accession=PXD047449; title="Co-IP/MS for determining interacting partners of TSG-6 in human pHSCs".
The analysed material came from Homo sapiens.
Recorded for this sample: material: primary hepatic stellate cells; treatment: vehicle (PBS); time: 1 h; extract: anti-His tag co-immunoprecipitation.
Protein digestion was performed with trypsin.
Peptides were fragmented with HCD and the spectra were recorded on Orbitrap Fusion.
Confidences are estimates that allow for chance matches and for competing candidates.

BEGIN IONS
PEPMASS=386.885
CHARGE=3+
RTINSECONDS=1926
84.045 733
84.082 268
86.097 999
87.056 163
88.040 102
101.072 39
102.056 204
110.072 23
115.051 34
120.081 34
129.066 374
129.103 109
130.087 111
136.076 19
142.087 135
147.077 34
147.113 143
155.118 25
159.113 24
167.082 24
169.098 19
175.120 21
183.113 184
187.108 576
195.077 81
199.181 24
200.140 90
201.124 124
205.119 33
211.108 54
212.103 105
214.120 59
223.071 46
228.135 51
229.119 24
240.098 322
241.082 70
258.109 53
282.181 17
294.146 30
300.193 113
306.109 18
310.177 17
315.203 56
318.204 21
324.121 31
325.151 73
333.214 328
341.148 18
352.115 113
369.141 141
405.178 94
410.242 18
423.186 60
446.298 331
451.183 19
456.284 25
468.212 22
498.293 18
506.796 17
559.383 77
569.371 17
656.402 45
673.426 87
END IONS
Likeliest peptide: EQEVNILK[Carboxymethyl]K
Confidence: medium, 75%
Alternative assignments: none close
Observed mass: 1157.633 Da
Ions assigned:
m/z 147.113: y1
m/z 333.214: y2
m/z 446.298: y3
m/z 559.383: y4
m/z 673.426: y5
m/z 258.109: b2
m/z 129.103: y1-H2O
m/z 130.087: y1-NH3
m/z 315.203: y2-H2O
m/z 656.402: y5-NH3
m/z 240.098: b2-H2O
m/z 241.082: b2-NH3
m/z 369.141: b3-H2O
m/z 468.212: b4-H2O
m/z 102.056: a1
m/z 200.140: internal-NI-CO
m/z 201.124: internal-EV-CO
m/z 211.108: internal-EV-H2O
m/z 214.120: internal-VN
m/z 228.135: internal-NI
m/z 229.119: internal-EV
m/z 300.193: internal-LK[Carboxymethyl]
m/z 84.045: immonium E-H2O
m/z 84.082: immonium K-NH3
m/z 86.097: immonium L/I
m/z 87.056: immonium N
m/z 101.072: immonium Q